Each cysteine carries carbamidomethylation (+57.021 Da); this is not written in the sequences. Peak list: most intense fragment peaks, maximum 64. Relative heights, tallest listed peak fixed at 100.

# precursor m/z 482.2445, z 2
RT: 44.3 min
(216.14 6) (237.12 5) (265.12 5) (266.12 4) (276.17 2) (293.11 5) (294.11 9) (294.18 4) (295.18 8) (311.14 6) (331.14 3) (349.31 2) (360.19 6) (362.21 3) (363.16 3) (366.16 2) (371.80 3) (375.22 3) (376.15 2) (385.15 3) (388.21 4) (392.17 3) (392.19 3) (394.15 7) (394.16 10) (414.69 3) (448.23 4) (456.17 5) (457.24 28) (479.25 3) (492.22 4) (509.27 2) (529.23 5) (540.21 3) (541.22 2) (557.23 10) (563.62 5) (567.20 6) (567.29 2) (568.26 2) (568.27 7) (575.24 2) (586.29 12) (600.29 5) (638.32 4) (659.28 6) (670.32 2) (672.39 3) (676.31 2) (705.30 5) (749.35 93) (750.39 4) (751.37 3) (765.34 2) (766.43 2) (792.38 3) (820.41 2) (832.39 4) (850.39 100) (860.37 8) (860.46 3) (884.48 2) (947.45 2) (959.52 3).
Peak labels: 294.18 [y2]; 457.24 [y3]; 586.29 [y4]; 749.35 [y5]; 850.39 [y6]; 276.17 [y2-H2O]; 568.27 [y4-H2O]; 832.39 [y6-H2O]; 360.19 [b3-H2O]; 265.12 [internal-TY]; 293.11 [internal-YE]; 311.14 [internal-YF]
Proposed sequence: ITYEYFK (prob. 99%)
Precursor mass error: -0.5 ppm; Bonds covered: 5 of 6; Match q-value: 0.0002; Precursor neutral mass: 962.474 Da; Residues the ladder does not order: F6-K7

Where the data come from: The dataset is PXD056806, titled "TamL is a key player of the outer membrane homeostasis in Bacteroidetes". The sample was obtained from Flavobacterium johnsoniae. The digesting enzyme was trypsin. The mass spectrometer was timsTOF Pro.